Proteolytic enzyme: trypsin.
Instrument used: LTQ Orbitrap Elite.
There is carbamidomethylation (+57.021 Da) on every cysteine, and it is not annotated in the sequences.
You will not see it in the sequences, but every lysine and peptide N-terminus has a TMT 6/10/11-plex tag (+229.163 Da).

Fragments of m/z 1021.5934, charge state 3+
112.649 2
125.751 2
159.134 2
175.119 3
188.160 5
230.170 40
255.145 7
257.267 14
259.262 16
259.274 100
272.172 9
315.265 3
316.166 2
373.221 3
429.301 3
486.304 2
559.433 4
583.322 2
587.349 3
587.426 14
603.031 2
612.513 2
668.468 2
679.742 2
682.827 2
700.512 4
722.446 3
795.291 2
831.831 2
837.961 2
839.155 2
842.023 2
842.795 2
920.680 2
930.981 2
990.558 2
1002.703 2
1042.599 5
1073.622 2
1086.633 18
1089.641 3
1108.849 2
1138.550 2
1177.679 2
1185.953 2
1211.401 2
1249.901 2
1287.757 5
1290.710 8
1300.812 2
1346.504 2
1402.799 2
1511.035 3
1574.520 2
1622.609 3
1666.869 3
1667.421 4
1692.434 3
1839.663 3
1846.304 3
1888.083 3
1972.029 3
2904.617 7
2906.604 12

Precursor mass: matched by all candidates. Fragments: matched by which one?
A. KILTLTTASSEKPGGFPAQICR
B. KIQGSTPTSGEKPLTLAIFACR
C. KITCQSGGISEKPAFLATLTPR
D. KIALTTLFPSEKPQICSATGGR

Best fit: C

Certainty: very high, 99%
Fragment matches: 175.12 [y1], 272.17 [y2], 373.22 [y3], 486.30 [y4], 587.35 [y5], 1086.63 [y10], 722.45 [y11²⁺], 587.43 [b1], 700.51 [b2], 1089.64 [b5], 1290.71 [b8], 255.15 [y2-NH3], 1042.60 [y18-H2O²⁺], 559.43 [a1], 316.17 [int. PAF], 230.17 [intact tag]